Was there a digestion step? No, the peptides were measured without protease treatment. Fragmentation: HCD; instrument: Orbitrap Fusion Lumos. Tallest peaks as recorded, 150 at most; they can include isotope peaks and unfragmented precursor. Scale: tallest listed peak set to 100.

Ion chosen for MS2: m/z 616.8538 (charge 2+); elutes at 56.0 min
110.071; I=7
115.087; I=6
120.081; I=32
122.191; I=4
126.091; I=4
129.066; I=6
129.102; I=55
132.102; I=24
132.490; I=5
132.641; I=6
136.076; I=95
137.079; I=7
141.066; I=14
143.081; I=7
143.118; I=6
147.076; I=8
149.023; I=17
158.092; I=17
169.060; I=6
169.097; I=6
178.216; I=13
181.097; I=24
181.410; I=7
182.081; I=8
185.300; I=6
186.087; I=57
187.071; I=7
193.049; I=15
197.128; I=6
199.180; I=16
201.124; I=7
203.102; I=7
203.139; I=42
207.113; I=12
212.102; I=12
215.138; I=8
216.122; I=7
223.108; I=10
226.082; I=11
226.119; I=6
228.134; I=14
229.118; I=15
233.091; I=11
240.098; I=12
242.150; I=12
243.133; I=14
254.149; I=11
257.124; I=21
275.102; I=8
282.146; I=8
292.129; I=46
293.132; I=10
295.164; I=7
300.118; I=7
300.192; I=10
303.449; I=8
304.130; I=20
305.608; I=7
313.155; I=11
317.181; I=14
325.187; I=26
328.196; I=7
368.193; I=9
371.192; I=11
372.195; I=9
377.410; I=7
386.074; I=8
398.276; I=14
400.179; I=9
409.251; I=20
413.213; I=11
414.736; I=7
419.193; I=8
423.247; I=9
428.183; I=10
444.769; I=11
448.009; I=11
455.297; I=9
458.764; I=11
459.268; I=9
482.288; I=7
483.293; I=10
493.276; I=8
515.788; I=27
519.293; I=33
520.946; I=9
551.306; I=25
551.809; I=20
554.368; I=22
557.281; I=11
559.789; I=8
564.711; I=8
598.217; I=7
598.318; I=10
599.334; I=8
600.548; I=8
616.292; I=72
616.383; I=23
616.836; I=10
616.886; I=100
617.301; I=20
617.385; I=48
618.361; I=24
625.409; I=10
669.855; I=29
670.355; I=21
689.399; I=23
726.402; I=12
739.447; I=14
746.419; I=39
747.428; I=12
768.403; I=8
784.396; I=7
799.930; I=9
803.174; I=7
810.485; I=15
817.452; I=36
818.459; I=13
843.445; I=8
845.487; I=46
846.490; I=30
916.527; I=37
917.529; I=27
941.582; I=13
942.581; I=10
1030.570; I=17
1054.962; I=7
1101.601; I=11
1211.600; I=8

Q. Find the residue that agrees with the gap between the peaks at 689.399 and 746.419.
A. The two peaks differ by 57.020; this matches glycine (G), residue mass 57.021.

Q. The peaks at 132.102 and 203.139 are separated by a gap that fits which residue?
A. The residue mass of alanine (A) is 71.037, which matches the gap of 71.037.

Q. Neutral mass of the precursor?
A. Applying (m/z − 1.00728) × 2 yields 1231.693 Da.

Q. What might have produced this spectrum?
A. YQKVVAGVANAL (very strong)

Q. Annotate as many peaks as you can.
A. y_1 = 132.102; immonium Y = 136.076; immonium Y isotope = 137.079; y_2 = 203.139; internal VAG = 228.134; internal ANA = 257.124; b_2-NH3 = 275.102; b_2 = 292.129; b_2 isotope = 293.132; y_3 = 317.181; y_4-NH3 = 371.192; internal KVVA = 398.276; b_8-NH3 2+ = 414.736; b_8 2+ = 423.247; internal QKVV = 455.297; b_9 2+ = 458.764; b_9 2+ isotope = 459.268; b_10 2+ = 515.788; b_4 = 519.293; b_11 2+ = 551.306; b_11 2+ isotope = 551.809; y_7-NH3 = 598.318; b_6 = 689.399; b_7 = 746.419; b_7 isotope = 747.428; b_8 = 845.487; b_8 isotope = 846.490; b_9 = 916.527; b_9 isotope = 917.529; y_10 = 941.582; y_10 isotope = 942.581; b_10 = 1030.570; b_11 = 1101.601

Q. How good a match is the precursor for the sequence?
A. The deviation from the calculated m/z of 616.8535 is +0.5 ppm.

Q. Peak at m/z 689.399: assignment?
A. The signal at m/z 689.399 is annotated b_6: the first 6 residues (YQKVVA), charge 1+.

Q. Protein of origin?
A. Hemoglobin subunit delta (HBD, P02042), residues 131 to 142; it is shared, with other genes numbering 1.

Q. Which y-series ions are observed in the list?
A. y1, y2, y3 and y10.